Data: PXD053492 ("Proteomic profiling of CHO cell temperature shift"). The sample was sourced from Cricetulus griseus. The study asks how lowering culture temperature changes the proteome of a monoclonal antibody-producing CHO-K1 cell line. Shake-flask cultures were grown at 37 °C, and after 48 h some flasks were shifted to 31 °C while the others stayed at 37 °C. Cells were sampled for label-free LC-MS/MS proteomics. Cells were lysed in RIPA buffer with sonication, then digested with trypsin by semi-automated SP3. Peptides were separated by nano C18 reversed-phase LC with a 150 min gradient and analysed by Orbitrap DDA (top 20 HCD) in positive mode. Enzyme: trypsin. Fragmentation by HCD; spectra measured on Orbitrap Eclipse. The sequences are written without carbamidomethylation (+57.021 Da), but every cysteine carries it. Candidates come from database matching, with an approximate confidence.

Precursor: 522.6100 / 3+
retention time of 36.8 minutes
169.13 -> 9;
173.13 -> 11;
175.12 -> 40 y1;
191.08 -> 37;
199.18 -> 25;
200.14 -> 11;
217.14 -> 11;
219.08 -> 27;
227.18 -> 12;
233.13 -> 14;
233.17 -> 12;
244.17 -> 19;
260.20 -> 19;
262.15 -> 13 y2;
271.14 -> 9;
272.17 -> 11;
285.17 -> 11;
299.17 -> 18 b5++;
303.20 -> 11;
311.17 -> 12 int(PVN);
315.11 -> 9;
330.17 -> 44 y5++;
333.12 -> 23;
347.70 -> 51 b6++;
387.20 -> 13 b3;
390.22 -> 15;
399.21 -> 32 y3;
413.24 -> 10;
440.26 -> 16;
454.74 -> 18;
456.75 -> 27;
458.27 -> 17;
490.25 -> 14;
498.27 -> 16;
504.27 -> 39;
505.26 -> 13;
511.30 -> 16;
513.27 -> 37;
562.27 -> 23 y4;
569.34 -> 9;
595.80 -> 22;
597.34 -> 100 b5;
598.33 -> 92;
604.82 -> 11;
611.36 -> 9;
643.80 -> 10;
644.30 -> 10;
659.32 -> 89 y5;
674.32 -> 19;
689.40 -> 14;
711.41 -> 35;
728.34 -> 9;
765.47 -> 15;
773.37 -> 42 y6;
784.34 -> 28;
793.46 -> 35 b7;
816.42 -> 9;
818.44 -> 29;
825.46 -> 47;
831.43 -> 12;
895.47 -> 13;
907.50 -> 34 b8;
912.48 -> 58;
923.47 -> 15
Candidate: TERPLPVNPYHSR [0.99]
Modifications: none; Chemical formula: C69H108N22O20; Calculated mass: 1564.8110 Da; Mass error: -1.8 ppm; Intensity explained: 36%; Bonds covered: 9 of 12; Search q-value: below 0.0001; Protein's organism: Cricetulus griseus; Residues whose order the peaks leave open: T1-R3, P4-L5